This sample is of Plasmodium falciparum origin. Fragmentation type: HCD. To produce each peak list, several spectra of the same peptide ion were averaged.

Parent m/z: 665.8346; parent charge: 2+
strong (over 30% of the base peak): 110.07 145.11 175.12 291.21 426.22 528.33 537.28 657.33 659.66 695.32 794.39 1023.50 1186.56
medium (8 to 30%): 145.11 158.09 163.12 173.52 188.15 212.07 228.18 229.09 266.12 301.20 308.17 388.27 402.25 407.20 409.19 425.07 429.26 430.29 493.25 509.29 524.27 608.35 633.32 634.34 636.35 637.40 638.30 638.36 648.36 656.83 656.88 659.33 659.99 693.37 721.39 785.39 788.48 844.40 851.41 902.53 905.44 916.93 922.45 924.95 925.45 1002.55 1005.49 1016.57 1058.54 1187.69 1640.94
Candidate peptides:
1. (itraq4)-YTQVGPDHNR	high, 99%
Mods: an iTRAQ 4-plex tag on the N-terminus | Formula: C54[13C]3H87N18[15N]O18 | Bond coverage: 7 of 9 | Residues whose order the peaks leave open: P6-D7, H8-N9
Peak identities: 110.07 (imm(H)); 145.11 (cleaved tag); 158.09 (y1-NH3); 175.12 (y1); 308.17 (b1); 409.19 (y3-NH3); 426.22 (y3); 509.29 (a3); 537.28 (b3); 608.35 (a4); 636.35 (b4); 638.30 (y5); 656.83 (precursor-H2O²⁺); 693.37 (b5); 695.32 (y6); 794.39 (y7); 905.44 (b7); 922.45 (y8); 1005.49 (y9-H2O); 1023.50 (y9)